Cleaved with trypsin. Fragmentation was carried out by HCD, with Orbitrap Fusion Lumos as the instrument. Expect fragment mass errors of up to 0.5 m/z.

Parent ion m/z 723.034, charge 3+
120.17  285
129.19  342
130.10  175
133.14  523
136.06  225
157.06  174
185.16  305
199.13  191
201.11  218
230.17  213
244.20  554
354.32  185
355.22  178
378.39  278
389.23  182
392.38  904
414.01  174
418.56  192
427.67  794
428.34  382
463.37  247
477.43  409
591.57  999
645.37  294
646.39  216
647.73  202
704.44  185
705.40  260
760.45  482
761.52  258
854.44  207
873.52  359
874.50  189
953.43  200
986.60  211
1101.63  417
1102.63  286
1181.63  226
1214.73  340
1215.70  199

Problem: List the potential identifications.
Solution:
* PSIC(+57.02)TSHAVIDLIDC(+57.02)IQPK	99%

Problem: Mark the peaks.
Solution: 591.57 b(11)++, 392.38 b(7)++, 427.67 b(8)++, 244.20 y(2), 760.45 y(6), 1101.63 y(9), 477.43 b(9)++, 873.52 y(7), 129.19 y(1)-H2O, 1214.73 y(10), 185.16 b(2), 645.37 y(5), 1102.63 y(9) isotope, 1181.63 b(11), 986.60 y(8), 854.44 b(8), 647.73 b(12)++, 953.43 b(9), 1215.70 y(10) isotope, 874.50 y(7) isotope, 354.32 y(3)-H2O, 704.44 b(13)++

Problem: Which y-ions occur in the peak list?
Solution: y2, y5, y6, y7, y8, y9 and y10.